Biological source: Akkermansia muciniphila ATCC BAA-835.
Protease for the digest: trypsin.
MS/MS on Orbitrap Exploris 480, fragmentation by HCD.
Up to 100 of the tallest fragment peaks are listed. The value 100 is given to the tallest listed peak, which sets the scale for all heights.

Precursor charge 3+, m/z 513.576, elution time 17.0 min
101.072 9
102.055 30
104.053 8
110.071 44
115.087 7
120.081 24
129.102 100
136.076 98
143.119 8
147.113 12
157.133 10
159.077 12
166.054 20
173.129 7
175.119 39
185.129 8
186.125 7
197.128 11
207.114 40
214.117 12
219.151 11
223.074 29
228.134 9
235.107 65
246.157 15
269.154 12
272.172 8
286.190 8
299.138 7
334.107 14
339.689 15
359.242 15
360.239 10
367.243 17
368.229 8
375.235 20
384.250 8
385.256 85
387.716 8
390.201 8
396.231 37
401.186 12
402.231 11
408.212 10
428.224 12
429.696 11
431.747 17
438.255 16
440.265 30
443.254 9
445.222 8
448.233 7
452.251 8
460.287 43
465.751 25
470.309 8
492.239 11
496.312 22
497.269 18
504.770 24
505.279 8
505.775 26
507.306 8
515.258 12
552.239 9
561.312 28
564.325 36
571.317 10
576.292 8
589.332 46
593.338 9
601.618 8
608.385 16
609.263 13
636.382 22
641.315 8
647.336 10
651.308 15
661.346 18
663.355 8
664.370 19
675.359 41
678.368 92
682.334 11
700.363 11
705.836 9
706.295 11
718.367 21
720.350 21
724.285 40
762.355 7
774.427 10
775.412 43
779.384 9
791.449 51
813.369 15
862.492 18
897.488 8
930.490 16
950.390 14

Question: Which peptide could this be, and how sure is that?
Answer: {"DGLEHGDPEETIAR": "99%"}

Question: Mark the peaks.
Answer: 175.119 y1, 246.157 y2, 359.242 y3, 460.287 y4, 589.332 y5, 718.367 y6, 408.212 y7^2, 552.239 b5, 609.263 b6, 724.285 b7, 950.390 b9, 443.254 y4-17, 571.317 y5-18, 700.363 y6-18, 102.055 E immonium, 110.071 H immonium